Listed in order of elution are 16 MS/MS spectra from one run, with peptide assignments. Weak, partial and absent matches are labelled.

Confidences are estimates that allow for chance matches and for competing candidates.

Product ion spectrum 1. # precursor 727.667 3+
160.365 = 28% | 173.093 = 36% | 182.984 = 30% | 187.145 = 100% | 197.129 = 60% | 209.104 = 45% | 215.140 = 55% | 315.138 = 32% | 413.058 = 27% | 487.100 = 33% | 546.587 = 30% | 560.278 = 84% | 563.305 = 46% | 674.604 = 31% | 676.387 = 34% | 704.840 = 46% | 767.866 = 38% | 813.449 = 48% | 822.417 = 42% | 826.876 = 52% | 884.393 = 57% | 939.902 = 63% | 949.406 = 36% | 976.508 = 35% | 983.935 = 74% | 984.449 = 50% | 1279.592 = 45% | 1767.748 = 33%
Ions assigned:
563.305 → y(5)
676.387 → y(6) +L
813.449 → y(7) +H
976.508 → y(8) +Y
1279.592 → y(11) +SSE
704.840 → y(12)++ +E
826.876 → y(14)++ +DE
1767.748 → y(15) +D
884.393 → y(15)++
983.935 → y(17)++ +AQ
215.140 → b(2) +IT
939.902 → y(16)-NH3++
197.129 → b(2)-H2O
187.145 → a(2)
173.093 → internal TA
Possible identities: {"ITAQDDEESSEYHLSESIK": "almost certain"}
Bond coverage: 9 of 18; Residues the ladder does not order: I1-T2, A3-Q4, D6-E7, S9-E11, S15-K19

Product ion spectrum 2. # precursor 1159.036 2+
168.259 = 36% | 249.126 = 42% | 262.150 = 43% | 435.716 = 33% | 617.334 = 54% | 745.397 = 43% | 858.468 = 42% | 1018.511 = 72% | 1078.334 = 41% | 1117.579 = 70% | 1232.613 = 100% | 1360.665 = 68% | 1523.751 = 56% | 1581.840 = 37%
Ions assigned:
262.150 → y(2) +SR
617.334 → y(5) +NIQ
745.397 → y(6) +Q
858.468 → y(7) +L
1018.511 → y(8) +C[Carbamidomethyl]
1117.579 → y(9) +V
1232.613 → y(10) +D
1360.665 → y(11) +Q
1523.751 → y(12) +Y
249.126 → a(2)
Possible identities: {"FESQGGSTYQDVC[Carbamidomethyl]LQNIQSR": "highly likely"}
Bond coverage: 9 of 19; Residues the ladder does not order: F1-T8, N16-Q18, S19-R20

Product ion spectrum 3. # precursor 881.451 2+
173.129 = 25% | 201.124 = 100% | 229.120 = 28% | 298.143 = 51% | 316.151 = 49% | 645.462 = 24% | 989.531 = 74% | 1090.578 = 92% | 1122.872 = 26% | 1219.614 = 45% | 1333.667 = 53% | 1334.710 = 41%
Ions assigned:
989.531 → y(9)
1090.578 → y(10) +T
1219.614 → y(11) +E
1333.667 → y(12) +N
229.120 → b(2) +DL
316.151 → b(3) +S
298.143 → b(3)-H2O
201.124 → a(2)
Possible identities: {"DLSLNETSGLTNEQLK": "highly likely"}
Bond coverage: 6 of 15; Residues the ladder does not order: D1-L2, S8-K16

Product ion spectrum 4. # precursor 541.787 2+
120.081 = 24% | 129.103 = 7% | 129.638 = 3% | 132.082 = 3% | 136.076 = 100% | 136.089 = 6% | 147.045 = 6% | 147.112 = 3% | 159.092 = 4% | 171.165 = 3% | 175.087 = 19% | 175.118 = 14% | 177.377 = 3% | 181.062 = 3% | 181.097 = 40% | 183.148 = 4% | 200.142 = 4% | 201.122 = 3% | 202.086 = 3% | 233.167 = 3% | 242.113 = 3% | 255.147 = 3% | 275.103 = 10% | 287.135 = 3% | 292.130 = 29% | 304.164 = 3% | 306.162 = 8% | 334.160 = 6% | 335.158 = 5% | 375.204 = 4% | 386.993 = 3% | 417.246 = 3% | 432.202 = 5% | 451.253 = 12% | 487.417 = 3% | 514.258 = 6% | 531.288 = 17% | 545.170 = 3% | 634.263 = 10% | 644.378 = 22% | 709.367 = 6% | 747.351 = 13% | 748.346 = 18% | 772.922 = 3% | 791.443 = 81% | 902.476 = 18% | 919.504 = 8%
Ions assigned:
175.118 → y(1) +R
304.164 → y(2) +E
417.246 → y(3) +I
531.288 → y(4) +N
644.378 → y(5) +I
791.443 → y(6) +F
919.504 → y(7) +Q
292.130 → b(2) +YQ
287.135 → y(2)-NH3
514.258 → y(4)-NH3
902.476 → y(7)-NH3
451.253 → y(7)-H2O++
275.103 → b(2)-NH3
375.204 → internal FIN
120.081 → Imm-F
136.076 → Imm-Y
Possible identities: {"YQFINIER": "almost certain"}
Bond coverage: 7 of 7; Residues the ladder does not order: none

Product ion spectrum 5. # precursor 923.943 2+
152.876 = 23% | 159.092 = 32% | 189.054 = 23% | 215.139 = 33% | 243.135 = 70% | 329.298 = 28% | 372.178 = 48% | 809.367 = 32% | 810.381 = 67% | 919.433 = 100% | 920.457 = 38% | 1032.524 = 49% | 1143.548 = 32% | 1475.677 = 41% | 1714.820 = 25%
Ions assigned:
919.433 → y(8)
1032.524 → y(9) +I
243.135 → b(2) +IE
372.178 → b(3) +E
1143.548 → y(10)-NH3
215.139 → a(2)
159.092 → Imm-W
Possible identities: {"IEEWEQIGNTEELEK": "highly likely"}
Bond coverage: 4 of 14; Residues the ladder does not order: I1-E2, W4-Q6, G8-K15

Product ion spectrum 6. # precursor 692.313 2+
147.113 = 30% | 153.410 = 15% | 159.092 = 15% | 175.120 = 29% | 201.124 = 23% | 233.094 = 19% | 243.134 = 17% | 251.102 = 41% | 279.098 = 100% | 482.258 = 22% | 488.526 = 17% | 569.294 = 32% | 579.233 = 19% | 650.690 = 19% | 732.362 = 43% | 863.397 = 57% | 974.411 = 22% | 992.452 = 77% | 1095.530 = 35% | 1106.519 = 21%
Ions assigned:
147.113 → y(1) +K
482.258 → y(4) +STF
569.294 → y(5) +S
732.362 → y(6) +Y
863.397 → y(7) +M
992.452 → y(8) +E
279.098 → b(2) +YD
251.102 → a(2)
243.134 → internal IE
Possible identities: {"YDIEMYSSTFK": "almost certain"}
Bond coverage: 7 of 10; Residues the ladder does not order: Y1-D2, S8-F10

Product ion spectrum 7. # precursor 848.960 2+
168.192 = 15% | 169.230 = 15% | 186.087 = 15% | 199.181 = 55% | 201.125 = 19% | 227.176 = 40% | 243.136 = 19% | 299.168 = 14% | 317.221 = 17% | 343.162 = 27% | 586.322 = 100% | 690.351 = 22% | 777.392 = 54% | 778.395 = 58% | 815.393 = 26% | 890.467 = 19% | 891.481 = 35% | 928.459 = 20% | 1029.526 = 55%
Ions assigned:
317.221 → y(3) +GLK
586.322 → y(6) +PGD
815.393 → y(8) +ND
1029.526 → y(10) +TL
227.176 → b(2) +LI
199.181 → a(2)
201.125 → internal VT
343.162 → internal VEN
Possible identities: {"LIVENVTLNDPGDGLK": "highly likely"}
Bond coverage: 5 of 15; Residues the ladder does not order: V3-V6, T7-L8, N9-D10, P11-D13, G14-K16

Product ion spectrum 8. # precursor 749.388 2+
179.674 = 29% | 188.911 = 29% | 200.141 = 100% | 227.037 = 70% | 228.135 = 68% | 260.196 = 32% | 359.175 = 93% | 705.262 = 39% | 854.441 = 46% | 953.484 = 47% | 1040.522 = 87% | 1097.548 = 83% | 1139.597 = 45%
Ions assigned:
260.196 → y(2) +LK
854.441 → y(8)
953.484 → y(9) +V
1040.522 → y(10) +S
1139.597 → y(11) +V
228.135 → b(2) +NL
359.175 → b(3) +M
200.141 → a(2)
Possible identities: {"NLMVSVTSDYGALK": "highly likely"}
Bond coverage: 6 of 13; Residues the ladder does not order: N1-L2, T7-A12, L13-K14

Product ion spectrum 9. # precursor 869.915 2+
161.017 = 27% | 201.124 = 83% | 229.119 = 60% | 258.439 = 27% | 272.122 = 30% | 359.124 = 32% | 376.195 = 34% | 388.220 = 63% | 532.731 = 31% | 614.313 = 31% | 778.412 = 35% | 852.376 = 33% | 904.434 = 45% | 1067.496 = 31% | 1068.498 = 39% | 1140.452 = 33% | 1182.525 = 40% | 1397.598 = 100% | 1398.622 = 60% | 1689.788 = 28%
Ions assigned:
376.195 → y(3) +SNR
904.434 → y(7)
1067.496 → y(8) +Y
1182.525 → y(9) +D
1397.598 → y(12) +GGT
229.119 → b(2) +DI
201.124 → a(2)
1068.498 → y(8) iso1
Possible identities: {"DIIGGTDYWNDLSNR": "highly likely"}
Bond coverage: 6 of 14; Residues the ladder does not order: D1-I2, G4-T6, W9-L12, S13-R15

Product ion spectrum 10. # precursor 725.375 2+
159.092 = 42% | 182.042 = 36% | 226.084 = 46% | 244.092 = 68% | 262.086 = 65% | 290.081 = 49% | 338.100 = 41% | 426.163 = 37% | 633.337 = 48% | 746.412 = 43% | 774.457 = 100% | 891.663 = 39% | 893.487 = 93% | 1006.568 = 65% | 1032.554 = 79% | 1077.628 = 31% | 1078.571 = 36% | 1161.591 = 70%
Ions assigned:
633.337 → y(5)
746.412 → y(6) +L
893.487 → y(7) +F
1006.568 → y(8) +L
1077.628 → y(9) +A
244.092 → b(2) +EN
226.084 → b(2)-H2O
426.163 → b(4)-H2O
Possible identities: {"ENEALFLQNFPK": "almost certain"}
Bond coverage: 6 of 11; Residues the ladder does not order: E1-N2, Q8-K12

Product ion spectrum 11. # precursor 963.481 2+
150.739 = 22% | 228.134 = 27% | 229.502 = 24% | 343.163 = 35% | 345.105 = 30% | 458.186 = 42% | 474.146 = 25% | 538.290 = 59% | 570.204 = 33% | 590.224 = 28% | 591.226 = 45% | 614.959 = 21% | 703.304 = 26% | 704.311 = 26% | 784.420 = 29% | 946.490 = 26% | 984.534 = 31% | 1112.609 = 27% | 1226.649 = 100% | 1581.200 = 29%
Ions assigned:
538.290 → y(4)
784.420 → y(6) +FV
984.534 → y(8) +SI
1112.609 → y(9) +Q
1226.649 → y(10) +N
228.134 → b(2) +LN
343.163 → b(3) +D
570.204 → b(5)-NH3
474.146 → internal NDED
Possible identities: {"LNDEDINQSIFVEYVK": "highly likely"}
Bond coverage: 7 of 15; Residues the ladder does not order: L1-N2, E4-I6, S9-I10, F11-V12, E13-K16

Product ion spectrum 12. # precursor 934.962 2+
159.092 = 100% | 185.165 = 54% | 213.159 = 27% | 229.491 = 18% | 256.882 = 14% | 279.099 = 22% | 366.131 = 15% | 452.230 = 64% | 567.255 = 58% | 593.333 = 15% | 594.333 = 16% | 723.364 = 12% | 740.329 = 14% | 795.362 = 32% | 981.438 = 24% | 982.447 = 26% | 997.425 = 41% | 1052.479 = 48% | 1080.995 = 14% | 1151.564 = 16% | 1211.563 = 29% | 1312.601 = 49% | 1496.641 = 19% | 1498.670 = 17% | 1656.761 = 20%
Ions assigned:
593.333 → y(5)
997.425 → y(8) +C[Carbamidomethyl]DE
1211.563 → y(10) +TI
1312.601 → y(11) +T
1498.670 → y(12) +W
1656.761 → y(14) +GT
213.159 → b(2) +VI
185.165 → a(2)
159.092 → Imm-W
Possible identities: {"VIGTWTTIC[Carbamidomethyl]DEGFEIK": "highly likely"}
Bond coverage: 6 of 15; Residues the ladder does not order: V1-I2, G3-T4, T7-I8, C9-E11, G12-K16

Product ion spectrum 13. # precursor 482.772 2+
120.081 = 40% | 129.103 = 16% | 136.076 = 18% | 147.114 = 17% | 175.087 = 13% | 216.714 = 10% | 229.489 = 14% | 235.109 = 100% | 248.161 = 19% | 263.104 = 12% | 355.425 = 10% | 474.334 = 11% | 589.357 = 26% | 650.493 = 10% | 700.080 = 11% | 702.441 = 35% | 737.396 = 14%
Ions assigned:
147.114 → y(1) +K
248.161 → y(2) +T
474.334 → y(4) +IL
589.357 → y(5) +D
702.441 → y(6) +I
263.104 → b(2) +DF
129.103 → y(1)-H2O
235.109 → a(2)
120.081 → Imm-F
Possible identities: {"DFIDILTK": "almost certain"}
Bond coverage: 5 of 7; Residues the ladder does not order: D1-F2

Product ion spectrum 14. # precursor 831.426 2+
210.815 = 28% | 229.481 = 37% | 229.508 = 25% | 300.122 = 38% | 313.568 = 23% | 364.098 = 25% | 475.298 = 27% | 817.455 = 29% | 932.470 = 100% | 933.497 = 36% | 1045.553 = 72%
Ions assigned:
817.455 → y(7)
932.470 → y(8) +D
1045.553 → y(9) +I
300.122 → internal PSD
Possible identities: {"FGPSDLIDINDLTNK": "about even"}

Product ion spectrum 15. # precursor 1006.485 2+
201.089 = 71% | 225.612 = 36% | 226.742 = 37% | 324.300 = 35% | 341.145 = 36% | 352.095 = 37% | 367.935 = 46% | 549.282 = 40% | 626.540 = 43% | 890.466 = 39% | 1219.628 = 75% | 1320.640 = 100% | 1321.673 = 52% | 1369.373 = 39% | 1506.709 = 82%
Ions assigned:
549.282 → y(5)
890.466 → y(8) +IDL
1219.628 → y(11) +AEE
1320.640 → y(12) +T
1506.709 → y(13) +W
201.089 → b(2) +AE
341.145 → b(4)-H2O
Possible identities: {"AEASFWTAEEIDLSSDLK": "highly likely"}
Bond coverage: 6 of 17; Residues the ladder does not order: A1-E2, A3-F5, A8-E10, I11-L13, S14-K18

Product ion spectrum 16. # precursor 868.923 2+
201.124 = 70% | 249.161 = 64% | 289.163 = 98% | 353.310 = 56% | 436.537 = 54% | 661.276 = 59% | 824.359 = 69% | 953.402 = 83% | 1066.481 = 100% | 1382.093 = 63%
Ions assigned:
289.163 → y(2) +NR
824.359 → y(6)
953.402 → y(7) +E
1066.481 → y(8) +L
201.124 → b(2) +SL
Possible identities: {"SLIEEVLEYEQDNR": "highly likely"}
Bond coverage: 5 of 13; Residues the ladder does not order: S1-L2, I3-V6, Y9-D12, N13-R14

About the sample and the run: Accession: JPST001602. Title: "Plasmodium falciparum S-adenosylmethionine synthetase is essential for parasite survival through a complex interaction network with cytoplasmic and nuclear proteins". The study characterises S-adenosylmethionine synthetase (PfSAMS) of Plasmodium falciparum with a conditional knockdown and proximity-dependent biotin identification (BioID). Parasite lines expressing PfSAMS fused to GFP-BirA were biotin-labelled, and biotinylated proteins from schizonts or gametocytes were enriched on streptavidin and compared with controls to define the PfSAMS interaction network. The digesting enzyme was trypsin. Ions fragmented via HCD.